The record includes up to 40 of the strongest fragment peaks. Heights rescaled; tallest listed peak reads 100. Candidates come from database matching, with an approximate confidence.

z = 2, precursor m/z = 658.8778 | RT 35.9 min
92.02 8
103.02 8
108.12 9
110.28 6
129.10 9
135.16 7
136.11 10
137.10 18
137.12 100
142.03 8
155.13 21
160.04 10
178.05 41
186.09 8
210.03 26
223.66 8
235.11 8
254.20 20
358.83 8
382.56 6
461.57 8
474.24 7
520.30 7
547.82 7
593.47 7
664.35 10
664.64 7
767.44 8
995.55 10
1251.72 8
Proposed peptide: K[Label:13C(6)15N(2)]NADLNAQTVVK[Label:13C(6)15N(2)]
Match probability: 0.90
Mods: a heavy SILAC label on K1 and a heavy SILAC label on K12
Elemental formula: C43[13C]12H97N13[15N]4O19
Calculated monoisotopic mass: 1315.7431 Da
Precursor mass error: -1.5 ppm
Matched intensity: 36%
Bond coverage: 3 of 11
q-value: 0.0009
Source protein: Protein PRRC2C (PRRC2C, Q9Y520)
Location: 1515-1526
Organism: Homo sapiens
Order not fixed by the main ion series: K1-N6, A7-V10
Fragment assignments:
ion	m/z
y1-H2O	137.12
y1	155.13
y2	254.20
b6	664.35

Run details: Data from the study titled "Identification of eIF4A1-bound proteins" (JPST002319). organism=Homo sapiens. Recorded for this sample: strain: HEK293; material: cells; extract: streptavidin pulldown; silac mix: light naive cells vs heavy SBP-tagged eIF4A1-expressing cells. enzyme=trypsin. Mass spectrometer: Q Exactive.